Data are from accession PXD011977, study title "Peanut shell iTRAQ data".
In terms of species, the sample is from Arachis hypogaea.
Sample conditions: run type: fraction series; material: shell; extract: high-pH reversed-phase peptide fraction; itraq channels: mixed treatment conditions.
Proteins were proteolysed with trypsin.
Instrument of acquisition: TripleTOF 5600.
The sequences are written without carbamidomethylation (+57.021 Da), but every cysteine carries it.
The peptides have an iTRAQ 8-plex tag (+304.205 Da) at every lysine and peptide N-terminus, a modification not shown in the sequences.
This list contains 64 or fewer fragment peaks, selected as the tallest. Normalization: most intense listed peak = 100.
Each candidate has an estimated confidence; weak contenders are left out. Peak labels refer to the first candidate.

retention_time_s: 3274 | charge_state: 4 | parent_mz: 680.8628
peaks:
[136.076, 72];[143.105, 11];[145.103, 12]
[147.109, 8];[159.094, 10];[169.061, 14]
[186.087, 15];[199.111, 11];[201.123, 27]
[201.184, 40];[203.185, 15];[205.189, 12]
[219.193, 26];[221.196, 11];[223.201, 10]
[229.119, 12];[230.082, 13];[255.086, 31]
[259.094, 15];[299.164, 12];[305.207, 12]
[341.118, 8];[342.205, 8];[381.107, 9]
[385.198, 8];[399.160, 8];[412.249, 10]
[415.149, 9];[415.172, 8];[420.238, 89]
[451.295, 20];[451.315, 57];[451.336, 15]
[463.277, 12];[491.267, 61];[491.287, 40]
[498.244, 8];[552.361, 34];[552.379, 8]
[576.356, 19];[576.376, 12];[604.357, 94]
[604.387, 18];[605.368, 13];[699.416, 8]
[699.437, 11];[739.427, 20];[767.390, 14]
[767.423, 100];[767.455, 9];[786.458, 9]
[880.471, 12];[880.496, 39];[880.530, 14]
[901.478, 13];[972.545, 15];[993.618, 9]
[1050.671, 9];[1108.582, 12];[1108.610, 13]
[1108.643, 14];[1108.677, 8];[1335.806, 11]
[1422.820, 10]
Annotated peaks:
y(1)	451.32
y(2)	552.36
y(3)	699.44
y(4)	786.46
y(5)	901.48
y(6)	972.55
b(1)	420.24
b(2)	491.27
b(3)	604.36
b(4)	767.42
b(5)	880.50
b(7)	1108.61
a(2)	463.28
a(3)	576.36
a(4)	739.43
internal-GQ	186.09
Imm-Y	136.08
Proposed sequence: DALYLIDIGQNDIADSFTK, firm, 99%
PTMs: only the fixed ones | Theoretical neutral mass: 2719.4530 Da | Precursor error: -11.3 ppm | Explained intensity: 51% | Order taken from the database: I6-D7, I8-I13